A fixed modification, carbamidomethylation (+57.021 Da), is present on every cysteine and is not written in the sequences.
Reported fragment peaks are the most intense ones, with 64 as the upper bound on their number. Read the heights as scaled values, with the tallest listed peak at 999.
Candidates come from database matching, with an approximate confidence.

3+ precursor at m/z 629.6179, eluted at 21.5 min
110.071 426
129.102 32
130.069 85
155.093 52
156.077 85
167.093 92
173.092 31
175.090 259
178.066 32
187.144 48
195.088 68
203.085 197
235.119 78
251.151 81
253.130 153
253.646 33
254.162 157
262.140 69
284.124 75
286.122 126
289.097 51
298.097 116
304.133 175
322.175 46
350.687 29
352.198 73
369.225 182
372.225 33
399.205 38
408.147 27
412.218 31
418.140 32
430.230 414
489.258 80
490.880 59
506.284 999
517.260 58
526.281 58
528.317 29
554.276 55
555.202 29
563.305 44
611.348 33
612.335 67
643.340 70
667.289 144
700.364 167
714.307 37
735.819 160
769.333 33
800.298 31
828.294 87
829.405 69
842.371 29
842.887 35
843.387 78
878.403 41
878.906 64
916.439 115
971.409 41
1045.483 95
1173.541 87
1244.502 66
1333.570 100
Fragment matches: y1 +H at 156.08 | y2 +P at 253.13 | y4 +PR at 506.28 | y4(2+) at 253.65 | y5 +H at 643.34 | y5(2+) at 322.18 | y6 +G at 700.36 | y6(2+) at 350.69 | y7 +E at 829.41 | y8 +S at 916.44 | y9 +E at 1045.48 | y10 +Q at 1173.54 | y11 +C at 1333.57 | y11(2+) at 667.29 | y12(2+) +H at 735.82 | y14(2+) +TL at 842.89 | y15(2+) +A at 878.40 | b2 +MA at 203.09 | b3 +T at 304.13 | b5 +LH at 554.28 | b6 +C at 714.31 | b7 +Q at 842.37 | b8 +E at 971.41 | b11 +SEG at 1244.50 | y2-18 at 235.12 | y4-17 at 489.26 | b3-18 at 286.12 | b4-18 at 399.21 | a2 at 175.09 | a5 at 526.28 | GH-28 internal at 167.09 | AT internal at 173.09 | GH internal at 195.09 | LH internal at 251.15 | PR internal at 254.16 | CQ internal at 289.10 | HC internal at 298.10 | TLH internal at 352.20 | CQE internal at 418.14 | HCQE internal at 555.20 | Imm-H at 110.07 | y15(2+) iso1 at 878.91
Likeliest peptide: MATLHCQESEGHPRPH
Match confidence: 99%
Close rivals: none close
Formula: C77H119N27O25S2; Monoisotopic mass: 1885.8312 Da; Precursor mass error: +0.4 ppm; Explained intensity: 75%; Organism: Homo sapiens; Residues the ladder does not order: P13-R14

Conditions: Biological source: Homo sapiens. Conditions of this sample: clinical group: histologically normal; time: adult; material: frontal cortex; extract: basic reversed-phase peptide fractionation; method: basic reversed-phase fractionation, LTQ Orbitrap Elite; fraction: 21. Fragmented by HCD.